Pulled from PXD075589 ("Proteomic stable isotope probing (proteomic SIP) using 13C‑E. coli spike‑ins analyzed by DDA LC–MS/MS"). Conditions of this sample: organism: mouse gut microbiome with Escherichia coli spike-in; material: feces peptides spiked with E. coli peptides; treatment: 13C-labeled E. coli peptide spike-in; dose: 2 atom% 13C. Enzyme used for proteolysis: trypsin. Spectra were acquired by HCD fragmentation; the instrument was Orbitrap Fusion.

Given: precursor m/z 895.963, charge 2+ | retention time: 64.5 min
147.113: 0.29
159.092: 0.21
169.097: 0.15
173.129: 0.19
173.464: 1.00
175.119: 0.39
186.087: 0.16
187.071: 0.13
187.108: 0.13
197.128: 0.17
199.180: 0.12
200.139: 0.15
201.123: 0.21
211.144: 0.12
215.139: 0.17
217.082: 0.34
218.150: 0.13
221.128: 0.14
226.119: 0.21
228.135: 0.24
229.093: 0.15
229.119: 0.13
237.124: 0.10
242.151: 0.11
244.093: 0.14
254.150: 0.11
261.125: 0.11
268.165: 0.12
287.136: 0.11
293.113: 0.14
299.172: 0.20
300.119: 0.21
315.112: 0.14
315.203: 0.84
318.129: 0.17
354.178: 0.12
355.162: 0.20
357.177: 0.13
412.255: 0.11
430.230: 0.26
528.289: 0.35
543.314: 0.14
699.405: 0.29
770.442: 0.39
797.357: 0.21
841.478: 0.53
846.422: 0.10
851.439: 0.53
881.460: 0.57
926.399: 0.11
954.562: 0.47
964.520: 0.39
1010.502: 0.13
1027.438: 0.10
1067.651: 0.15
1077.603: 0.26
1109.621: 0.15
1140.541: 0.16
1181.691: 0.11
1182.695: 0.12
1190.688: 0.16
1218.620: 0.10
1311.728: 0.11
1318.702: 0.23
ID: TDTYENLLAAGVIDPAK (prob. 99%)
Elemental formula: C79H127N19O28
Backbone bonds with an ion: 13 of 16
Precursor neutral mass: 1789.911 Da
Ions assigned:
315.203  y3
841.478  y9
954.562  y10
770.442  y8
217.082  b2
699.405  y7
147.113  y1
430.230  y4
228.135  int AGV
300.119  b3-H2O
201.123  y2-NH3
299.172  int AAGV
318.129  b3
200.139  y2-H2O
1067.651  y11
543.314  y5
357.177  int ENL
218.150  y2
1182.695  y12 iso1
1181.691  y12
412.255  int NLLA